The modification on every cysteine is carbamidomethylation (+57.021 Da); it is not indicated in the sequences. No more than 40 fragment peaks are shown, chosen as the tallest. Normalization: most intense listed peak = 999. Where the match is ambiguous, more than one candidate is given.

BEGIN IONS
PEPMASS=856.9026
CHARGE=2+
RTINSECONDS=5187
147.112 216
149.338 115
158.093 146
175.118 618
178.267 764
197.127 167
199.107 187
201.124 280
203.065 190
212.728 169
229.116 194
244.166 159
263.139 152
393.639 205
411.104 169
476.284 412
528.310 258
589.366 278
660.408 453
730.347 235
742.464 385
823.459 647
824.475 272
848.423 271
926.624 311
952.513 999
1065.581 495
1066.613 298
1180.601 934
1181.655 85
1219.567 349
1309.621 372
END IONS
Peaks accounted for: y1-NH3 158.093 | y1 175.118 | internal SI 201.124 | b2 203.065 | internal DL 229.116 | y4 476.284 | y5 589.366 | y6 660.408 | y7 823.459 | y8 952.513 | y9 1065.581 | y10 1180.601
Suggested sequence: SDSNEDLEYAITSIR (secure)
Chemical formula: C71H113N19O30; Calculated mass: 1711.7901 Da; Backbone bonds with an ion: 9 of 14; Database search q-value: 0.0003; Measured neutral mass: 1711.791 Da

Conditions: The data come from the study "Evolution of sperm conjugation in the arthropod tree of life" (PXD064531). Sample details: organism: Cuerna striata; material: spermatostyles (pooled from several males); extract: SDS-PAGE gel slice, in-gel tryptic digest; fraction: gel slice 3. Proteins were cut into peptides with trypsin. The mass spectrometer was Orbitrap Fusion Lumos.